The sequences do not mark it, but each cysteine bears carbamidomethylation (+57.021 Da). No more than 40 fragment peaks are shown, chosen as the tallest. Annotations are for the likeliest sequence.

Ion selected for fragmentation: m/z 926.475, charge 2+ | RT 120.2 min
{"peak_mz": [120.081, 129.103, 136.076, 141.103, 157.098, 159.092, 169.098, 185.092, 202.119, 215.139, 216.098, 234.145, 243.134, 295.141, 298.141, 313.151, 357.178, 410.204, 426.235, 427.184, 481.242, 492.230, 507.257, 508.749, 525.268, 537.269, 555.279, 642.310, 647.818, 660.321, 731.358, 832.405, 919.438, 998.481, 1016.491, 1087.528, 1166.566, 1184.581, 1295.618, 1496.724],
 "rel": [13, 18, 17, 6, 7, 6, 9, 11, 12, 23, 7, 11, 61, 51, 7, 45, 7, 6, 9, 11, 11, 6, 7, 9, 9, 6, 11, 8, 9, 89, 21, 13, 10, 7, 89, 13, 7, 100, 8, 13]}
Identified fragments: 234.145 [y2] | 492.230 [y4] | 660.321 [y6] | 731.358 [y7] | 832.405 [y8] | 919.438 [y9] | 1016.491 [y10] | 508.749 [y10^2+] | 1087.528 [y11] | 1184.581 [y12] | 1496.724 [y15] | 243.134 [b2] | 129.103 [y1-18] | 642.310 [y6-18] | 998.481 [y10-18] | 1166.566 [y12-18] | 1295.618 [y13-17] | 647.818 [y13-18^2+] | 215.139 [a2] | 141.103 [internal-PA-28] | 157.098 [internal-PS-28] | 169.098 [internal-PA] | 185.092 [internal-PS] | 216.098 [internal-SQ] | 295.141 [internal-PSQ-18] | 298.141 [internal-PAE] | 313.151 [internal-PSQ] | 357.178 [internal-APST] | 410.204 [internal-PSQP] | 426.235 [internal-IPSQ] | 427.184 [internal-PAEE] | 481.242 [internal-PSQPA] | 525.268 [internal-PAPSTA]
Sequence: LEIPSQPAPSTAPAEESK, 0.99
Modifications: none
Intensity explained: 91%
Bond coverage: 11 of 17

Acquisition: The protein sample was treated with trypsin for digestion. Instrument: Orbitrap Fusion Lumos, HCD.